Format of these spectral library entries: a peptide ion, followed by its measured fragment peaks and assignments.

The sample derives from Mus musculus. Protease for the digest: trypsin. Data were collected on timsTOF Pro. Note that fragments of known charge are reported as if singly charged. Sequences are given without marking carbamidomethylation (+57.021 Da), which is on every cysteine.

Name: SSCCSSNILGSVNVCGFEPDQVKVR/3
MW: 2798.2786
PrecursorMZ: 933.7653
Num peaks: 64
317.0927 10 b3-H2O
384.2314 3
414.2295 4
473.1360 3
495.1329 6 b4
509.3026 2
524.2980 2
554.1628 3
559.2864 4
573.2900 3
574.7823 2
582.1589 5 b5
587.8245 4 y10++
591.3089 2
614.2578 2
633.2563 2
648.2769 2
667.8336 6 y11++
690.3787 5
765.2308 4 b7-H2O
774.3824 5 y13++
783.2380 3 b7
805.4254 8
828.4766 2
841.4907 9 y7
842.4819 3
878.2947 5
880.2980 2
896.3242 11 b8
896.9525 9
919.4886 3
928.4283 5
936.0788 4
942.9916 4
953.9747 4
970.5268 8 y8
993.3880 3
1009.4225 3 b9
1035.0516 3
1137.0774 4
1145.5652 4
1174.6064 2 y10
1175.6141 4
1234.6219 3
1334.6498 2 y11
1733.8561 8 y15
1772.8925 2 y16-H2O
1790.8857 20 y16
1794.8790 7
1903.9722 35 y17
2017.0548 10 y18
2094.0874 3
2110.0940 37
2131.0969 6 y19
2218.1265 17 y20
2274.1746 8
2291.1619 3
2305.1550 28 y21
2465.1792 13 y22
2609.2195 2
2625.2163 13 b24
2713.2622 8
2780.2900 5
2799.2900 100 precursor
Probability: 99%